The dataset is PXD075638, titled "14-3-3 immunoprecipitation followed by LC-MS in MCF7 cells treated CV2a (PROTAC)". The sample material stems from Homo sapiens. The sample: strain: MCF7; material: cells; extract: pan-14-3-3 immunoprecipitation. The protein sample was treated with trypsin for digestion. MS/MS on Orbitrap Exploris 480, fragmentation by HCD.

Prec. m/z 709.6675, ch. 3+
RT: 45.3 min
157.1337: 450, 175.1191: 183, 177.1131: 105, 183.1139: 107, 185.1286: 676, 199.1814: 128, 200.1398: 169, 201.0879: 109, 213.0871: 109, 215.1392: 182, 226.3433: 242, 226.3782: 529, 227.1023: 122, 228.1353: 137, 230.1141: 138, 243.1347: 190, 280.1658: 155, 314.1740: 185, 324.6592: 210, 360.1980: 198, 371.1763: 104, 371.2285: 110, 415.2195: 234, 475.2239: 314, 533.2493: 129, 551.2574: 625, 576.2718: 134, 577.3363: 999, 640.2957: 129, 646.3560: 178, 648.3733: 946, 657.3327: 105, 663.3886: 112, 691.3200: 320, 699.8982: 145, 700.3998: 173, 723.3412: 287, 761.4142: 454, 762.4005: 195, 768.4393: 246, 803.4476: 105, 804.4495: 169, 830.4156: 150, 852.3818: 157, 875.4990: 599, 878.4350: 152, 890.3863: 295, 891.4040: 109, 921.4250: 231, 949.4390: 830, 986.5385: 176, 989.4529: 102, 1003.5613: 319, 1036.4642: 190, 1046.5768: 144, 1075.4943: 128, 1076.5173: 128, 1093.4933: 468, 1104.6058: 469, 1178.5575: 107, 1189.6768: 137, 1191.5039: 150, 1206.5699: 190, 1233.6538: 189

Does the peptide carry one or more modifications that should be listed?
Yes, modified as follows: carbamidomethylation on C9.

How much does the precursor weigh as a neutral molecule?
The value is 2125.981 Da, the product of (m/z − 1.00728) and 3.

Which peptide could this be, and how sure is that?
  HGSPTAPIC(cam)LGSPEFTDQGR (confidence 0.99)

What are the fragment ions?
175.1191 → y1
324.6592 → b7^2
360.1980 → y3
371.1763 → PIC(cam) internal
475.2239 → y4
533.2493 → b6-H2O
551.2574 → b6
576.2718 → y5
723.3412 → y6
852.3818 → y7
921.4250 → b9
949.4390 → y8
1036.4642 → y9
1075.4943 → y10-H2O
1093.4933 → y10
1178.5575 → b12
1206.5699 → y11

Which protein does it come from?
Pleckstrin homology domain-containing family A member 7 (PLEKHA7, Q6IQ23), residues 534 to 553.